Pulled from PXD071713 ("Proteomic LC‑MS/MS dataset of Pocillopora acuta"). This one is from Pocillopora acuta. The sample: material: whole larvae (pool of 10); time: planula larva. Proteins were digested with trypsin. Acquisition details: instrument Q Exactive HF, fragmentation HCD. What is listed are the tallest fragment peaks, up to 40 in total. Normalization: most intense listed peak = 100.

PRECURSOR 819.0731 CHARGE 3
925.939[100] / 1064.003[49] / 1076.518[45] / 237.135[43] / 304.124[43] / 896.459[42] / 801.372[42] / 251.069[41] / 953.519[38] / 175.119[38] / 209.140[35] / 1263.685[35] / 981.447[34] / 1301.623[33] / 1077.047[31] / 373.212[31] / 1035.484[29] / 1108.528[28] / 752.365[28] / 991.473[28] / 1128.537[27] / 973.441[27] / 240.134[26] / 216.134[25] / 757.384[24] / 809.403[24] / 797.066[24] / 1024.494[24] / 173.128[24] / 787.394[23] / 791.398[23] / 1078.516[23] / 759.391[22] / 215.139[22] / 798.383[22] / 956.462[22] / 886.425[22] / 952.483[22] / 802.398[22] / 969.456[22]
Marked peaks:
  925.939 y15++
  1064.003 y17++
  896.459 y7
  175.119 y1
  981.447 y16-H2O++
  1301.623 y10
  752.365 y18+++
  173.128 a2
  759.391 y6
  886.425 b8-H2O
Match: LSKFEPDSHLNYQHLEDNIR, probability 0.90
Modifications: none; Formula: C108H163N31O35; Monoisotopic mass: 2454.1928 Da; Precursor mass error: +1.9 ppm; Neutral mass: 2454.197 Da; Cleavage: one end was not made by the enzyme